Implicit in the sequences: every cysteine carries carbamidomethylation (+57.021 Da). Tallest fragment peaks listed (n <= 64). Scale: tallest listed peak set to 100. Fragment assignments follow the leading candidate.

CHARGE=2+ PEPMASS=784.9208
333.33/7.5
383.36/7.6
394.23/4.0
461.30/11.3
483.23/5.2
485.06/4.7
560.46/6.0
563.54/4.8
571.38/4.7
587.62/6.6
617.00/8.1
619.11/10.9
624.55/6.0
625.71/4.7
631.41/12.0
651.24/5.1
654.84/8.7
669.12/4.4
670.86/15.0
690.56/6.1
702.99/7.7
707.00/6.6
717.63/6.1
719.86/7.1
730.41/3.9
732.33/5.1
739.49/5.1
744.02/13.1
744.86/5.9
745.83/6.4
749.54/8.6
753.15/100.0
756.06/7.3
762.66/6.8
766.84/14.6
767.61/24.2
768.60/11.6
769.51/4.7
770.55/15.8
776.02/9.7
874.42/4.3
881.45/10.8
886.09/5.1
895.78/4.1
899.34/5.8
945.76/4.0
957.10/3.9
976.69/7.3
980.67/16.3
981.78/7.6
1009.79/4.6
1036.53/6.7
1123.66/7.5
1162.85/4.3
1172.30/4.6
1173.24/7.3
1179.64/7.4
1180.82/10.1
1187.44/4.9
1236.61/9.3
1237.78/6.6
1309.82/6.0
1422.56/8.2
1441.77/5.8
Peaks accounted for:
333.33 y2 +WK
560.46 y4 +NL
631.41 y5 +A
881.45 y7 +LH
980.67 y8 +V
1179.64 y10 +AQ
654.84 y11^2+ +E
461.30 b4
1123.66 b10
1236.61 b11 +L
619.11 b11^2+
1422.56 b12 +W
1162.85 y10-NH3
571.38 b5-H2O
776.02 parent-H2O^2+
981.78 y8 M+1
1237.78 b11 M+1
Peptide candidates:
1) M[Oxidation]LEAQVLHANLWK	confident, 99%
Calculated monoisotopic mass: 1567.8181 Da
Error: +5.7 ppm
Bond coverage: 10 of 12
Species: Trypanosoma brucei
Neutral mass: 1567.827 Da

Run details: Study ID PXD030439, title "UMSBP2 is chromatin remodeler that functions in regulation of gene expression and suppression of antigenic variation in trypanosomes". The specimen is from Trypanosoma brucei. Enzymatic digestion was performed using trypsin. MS instrument: LTQ Orbitrap | fragmentation: CID. Fragment masses are of low resolution, good to about 0.5 m/z.